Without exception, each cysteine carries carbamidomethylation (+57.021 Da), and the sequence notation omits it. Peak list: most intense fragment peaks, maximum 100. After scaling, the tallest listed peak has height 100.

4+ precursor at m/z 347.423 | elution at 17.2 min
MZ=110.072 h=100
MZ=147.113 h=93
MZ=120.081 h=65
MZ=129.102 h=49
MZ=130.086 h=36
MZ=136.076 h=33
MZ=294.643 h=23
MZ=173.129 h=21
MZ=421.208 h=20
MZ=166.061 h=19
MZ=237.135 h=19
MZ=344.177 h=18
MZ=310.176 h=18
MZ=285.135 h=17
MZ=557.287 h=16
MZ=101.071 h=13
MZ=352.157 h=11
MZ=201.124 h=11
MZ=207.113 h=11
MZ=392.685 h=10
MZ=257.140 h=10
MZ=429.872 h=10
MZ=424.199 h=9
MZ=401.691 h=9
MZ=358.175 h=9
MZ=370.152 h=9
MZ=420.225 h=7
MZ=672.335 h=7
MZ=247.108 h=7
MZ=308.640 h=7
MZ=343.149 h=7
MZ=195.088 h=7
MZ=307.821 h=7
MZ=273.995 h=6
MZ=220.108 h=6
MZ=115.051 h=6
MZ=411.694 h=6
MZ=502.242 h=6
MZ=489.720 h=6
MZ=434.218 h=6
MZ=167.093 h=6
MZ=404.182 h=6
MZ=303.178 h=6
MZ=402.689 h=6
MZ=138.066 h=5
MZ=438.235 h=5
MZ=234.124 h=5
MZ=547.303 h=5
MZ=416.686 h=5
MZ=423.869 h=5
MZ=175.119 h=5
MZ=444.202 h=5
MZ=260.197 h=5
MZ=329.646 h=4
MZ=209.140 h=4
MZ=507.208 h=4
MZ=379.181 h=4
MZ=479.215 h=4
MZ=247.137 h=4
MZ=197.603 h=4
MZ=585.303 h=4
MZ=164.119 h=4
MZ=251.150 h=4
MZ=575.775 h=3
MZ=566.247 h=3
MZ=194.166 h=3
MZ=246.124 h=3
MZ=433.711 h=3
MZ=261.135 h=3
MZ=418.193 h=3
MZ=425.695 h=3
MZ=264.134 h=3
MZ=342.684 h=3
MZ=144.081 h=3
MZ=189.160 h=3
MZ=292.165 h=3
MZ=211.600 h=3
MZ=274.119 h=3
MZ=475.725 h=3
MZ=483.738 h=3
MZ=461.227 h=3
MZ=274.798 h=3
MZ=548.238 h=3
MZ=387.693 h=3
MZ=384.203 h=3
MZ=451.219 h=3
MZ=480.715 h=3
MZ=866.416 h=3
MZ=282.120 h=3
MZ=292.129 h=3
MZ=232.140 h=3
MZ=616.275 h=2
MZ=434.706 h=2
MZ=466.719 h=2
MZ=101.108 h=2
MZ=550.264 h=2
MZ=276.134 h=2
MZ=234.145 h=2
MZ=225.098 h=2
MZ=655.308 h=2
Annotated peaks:
101.071  Imm-Q
101.108  Imm-K
110.072  Imm-H
120.081  Imm-F
129.102  y1-H2O+
130.086  y1-NH3+
136.076  Imm-Y
147.113  y1+
167.093  int(HG-CO)
195.088  int(HG)
209.140  a2+
225.098  int(HS)
237.135  b2+
257.140  int(HF-CO)
261.135  b4++
264.134  int(QY-CO)
276.134  int(FQ)
282.120  int(GHS)
285.135  int(HF)
292.129  int(QY)
292.165  y2-H2O+
310.176  y2+
358.175  b6++
384.203  b3+
392.685  b7-H2O++
401.691  b7++
420.225  y3-H2O+
421.208  y3-NH3+
429.872  y10+++
433.711  y7++
438.235  y3+
479.215  int(HFHG)
502.242  y8++
575.775  y9++
585.303  y4+
655.308  y5-NH3+
672.335  y5+
866.416  y7+
What it could be: {"VHFHGHSFQYK": 0.99}
Explained intensity: 62%
Source protein: Ceruloplasmin (CP, P00450)
Position in protein: 996-1006
Precursor neutral mass: 1385.663 Da
Residues the ladder does not order: G5-H6

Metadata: organism=Homo sapiens. The sample: material: blood plasma. Acquired with HCD fragmentation.